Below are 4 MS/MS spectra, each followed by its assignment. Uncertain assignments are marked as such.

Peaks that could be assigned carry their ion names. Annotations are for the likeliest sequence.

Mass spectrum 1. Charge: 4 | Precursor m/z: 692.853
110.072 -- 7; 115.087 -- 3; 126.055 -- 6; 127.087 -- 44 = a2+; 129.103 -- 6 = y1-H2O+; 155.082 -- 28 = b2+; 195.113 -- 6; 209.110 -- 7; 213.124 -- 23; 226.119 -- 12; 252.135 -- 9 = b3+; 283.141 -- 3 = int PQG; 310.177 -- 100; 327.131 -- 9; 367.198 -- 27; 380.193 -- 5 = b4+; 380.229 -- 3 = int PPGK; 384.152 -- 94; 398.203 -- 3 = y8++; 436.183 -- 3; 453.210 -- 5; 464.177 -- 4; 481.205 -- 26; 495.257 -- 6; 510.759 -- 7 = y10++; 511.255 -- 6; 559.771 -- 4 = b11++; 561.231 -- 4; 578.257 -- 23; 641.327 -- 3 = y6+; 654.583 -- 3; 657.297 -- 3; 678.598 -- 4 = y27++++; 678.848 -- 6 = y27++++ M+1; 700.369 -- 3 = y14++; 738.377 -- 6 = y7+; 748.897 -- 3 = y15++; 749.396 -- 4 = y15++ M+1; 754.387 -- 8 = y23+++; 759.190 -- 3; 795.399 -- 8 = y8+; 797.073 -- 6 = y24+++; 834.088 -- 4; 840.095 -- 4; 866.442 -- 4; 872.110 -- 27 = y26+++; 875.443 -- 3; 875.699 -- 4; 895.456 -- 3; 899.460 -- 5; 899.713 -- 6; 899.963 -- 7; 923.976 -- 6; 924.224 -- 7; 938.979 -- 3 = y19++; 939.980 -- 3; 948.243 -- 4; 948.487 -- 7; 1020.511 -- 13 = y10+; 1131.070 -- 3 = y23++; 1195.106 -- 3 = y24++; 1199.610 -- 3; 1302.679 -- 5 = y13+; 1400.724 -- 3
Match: GPPQQGGNRPQ(+0.98)GPPPPGKPQGPPPQGDK
Chance of being right: 0.80
Competing matches: GPPQQGGN(+0.98)RPQGPPPPGKPQGPPPQGDK 0.15
Localization is not certain.
Protein match: Basic salivary proline-rich protein 1 (PRB1, P04280)
Protein positions: 242-269
Taxon: Homo sapiens

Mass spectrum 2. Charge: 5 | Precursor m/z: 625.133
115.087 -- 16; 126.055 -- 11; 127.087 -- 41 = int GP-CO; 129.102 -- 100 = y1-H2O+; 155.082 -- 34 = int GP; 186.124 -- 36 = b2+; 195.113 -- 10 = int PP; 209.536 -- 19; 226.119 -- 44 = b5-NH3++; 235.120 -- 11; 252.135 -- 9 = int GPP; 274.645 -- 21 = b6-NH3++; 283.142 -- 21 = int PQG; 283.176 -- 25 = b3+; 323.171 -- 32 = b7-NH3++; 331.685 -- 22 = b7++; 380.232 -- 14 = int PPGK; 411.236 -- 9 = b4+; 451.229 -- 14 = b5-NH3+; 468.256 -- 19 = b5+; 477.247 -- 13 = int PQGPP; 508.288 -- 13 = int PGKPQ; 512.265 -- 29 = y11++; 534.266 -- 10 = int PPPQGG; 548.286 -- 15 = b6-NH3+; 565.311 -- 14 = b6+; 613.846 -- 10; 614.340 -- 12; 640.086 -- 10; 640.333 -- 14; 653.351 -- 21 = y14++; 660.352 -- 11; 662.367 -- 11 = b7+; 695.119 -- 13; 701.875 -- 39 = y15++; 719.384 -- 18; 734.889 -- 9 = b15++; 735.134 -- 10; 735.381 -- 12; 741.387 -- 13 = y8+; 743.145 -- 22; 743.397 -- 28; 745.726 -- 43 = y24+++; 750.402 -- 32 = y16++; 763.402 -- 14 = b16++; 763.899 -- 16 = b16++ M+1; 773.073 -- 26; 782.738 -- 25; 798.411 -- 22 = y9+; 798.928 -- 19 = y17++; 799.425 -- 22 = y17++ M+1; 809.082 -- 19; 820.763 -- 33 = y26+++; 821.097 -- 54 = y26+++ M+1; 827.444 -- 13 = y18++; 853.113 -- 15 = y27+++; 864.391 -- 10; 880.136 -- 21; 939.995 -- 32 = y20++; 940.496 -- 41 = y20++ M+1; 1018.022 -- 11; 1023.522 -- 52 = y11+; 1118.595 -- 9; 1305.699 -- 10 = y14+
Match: GKPQGPPPQGGNKPQGPPPPGKPQGPPAQGGSK
Chance of being right: 0.99
Protein match: Basic salivary proline-rich protein 1 (PRB1, P04280)
Protein positions: 299-331
Taxon: Homo sapiens
Stretches of unproven order: G1-K2, P8-Q9, G10-K13, P14-Q15, P20-K22, P23-Q24, P26-K33

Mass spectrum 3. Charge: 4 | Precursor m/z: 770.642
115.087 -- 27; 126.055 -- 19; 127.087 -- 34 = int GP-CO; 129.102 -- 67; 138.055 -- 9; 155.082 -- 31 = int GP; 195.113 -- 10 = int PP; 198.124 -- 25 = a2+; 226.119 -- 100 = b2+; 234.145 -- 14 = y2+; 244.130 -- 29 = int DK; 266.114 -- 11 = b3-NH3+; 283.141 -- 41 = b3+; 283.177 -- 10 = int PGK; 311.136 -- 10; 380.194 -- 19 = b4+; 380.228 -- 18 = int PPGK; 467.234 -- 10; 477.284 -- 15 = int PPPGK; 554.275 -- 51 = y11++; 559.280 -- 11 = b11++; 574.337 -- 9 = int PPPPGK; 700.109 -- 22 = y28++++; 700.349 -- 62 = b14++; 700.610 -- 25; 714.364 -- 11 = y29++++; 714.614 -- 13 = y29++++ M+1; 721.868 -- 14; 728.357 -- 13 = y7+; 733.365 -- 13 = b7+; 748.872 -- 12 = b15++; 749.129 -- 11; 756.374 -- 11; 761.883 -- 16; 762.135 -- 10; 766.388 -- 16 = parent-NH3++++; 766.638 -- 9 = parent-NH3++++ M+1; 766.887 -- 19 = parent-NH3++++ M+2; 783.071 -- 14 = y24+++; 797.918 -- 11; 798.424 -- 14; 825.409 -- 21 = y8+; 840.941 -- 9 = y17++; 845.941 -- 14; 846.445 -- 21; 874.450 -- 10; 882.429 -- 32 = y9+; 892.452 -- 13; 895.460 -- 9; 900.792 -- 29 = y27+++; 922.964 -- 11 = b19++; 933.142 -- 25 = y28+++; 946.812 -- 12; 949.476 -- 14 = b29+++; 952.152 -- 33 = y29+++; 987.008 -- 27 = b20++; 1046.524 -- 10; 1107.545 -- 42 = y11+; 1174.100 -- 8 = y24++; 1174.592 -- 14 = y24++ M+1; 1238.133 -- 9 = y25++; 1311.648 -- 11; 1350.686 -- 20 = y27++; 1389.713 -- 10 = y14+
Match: PQGPPQQGGNRPQGPPPPGKPQGPPPQGDKS
Chance of being right: 0.99
Protein match: Basic salivary proline-rich protein 1 (PRB1, P04280)
Protein positions: 240-270
Taxon: Homo sapiens
Stretches of unproven order: P1-Q2, P5-Q6, G8-R11, P12-G14, P18-G19, P21-Q22, P25-D29, K30-S31

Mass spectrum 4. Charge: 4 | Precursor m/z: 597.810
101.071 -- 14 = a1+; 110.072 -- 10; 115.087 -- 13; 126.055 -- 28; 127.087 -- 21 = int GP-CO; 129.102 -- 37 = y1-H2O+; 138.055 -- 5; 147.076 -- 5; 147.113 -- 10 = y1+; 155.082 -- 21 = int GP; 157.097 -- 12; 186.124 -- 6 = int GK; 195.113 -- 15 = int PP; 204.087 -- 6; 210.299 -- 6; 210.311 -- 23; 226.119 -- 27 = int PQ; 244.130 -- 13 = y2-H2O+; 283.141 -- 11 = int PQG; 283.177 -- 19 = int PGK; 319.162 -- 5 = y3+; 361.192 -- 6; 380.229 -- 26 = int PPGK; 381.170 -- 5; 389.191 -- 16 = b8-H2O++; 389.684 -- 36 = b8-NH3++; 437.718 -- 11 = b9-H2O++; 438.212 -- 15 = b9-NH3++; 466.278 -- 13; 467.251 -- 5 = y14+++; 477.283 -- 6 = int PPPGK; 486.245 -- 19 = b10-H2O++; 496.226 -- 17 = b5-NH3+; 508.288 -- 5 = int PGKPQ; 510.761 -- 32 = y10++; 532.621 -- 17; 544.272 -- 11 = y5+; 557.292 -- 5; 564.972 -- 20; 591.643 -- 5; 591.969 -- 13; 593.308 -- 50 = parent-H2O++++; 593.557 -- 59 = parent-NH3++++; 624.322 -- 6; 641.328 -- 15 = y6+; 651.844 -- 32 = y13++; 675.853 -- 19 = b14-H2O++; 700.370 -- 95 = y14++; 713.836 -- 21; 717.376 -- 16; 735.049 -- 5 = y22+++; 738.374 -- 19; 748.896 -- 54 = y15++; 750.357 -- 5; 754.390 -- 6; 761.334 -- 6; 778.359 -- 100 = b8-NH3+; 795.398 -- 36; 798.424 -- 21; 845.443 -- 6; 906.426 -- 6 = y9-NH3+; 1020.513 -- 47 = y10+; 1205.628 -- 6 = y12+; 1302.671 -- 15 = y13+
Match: QGGNRPQGPPPPGKPQGPPPQGDK
Chance of being right: 0.99
Protein match: Basic salivary proline-rich protein 1 (PRB1, P04280)
Protein positions: 246-269
Taxon: Homo sapiens
Stretches of unproven order: Q1-G2, G3-P9, G13-K14, P15-P18, P20-Q21, G22-D23

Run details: This sample is of Homo sapiens origin. The sample: material: stimulated saliva; extract: LysC and trypsin digest; method: nano-LC C18 reversed phase, Q Exactive HF, top12 DDA HCD. The data were collected using HCD fragmentation.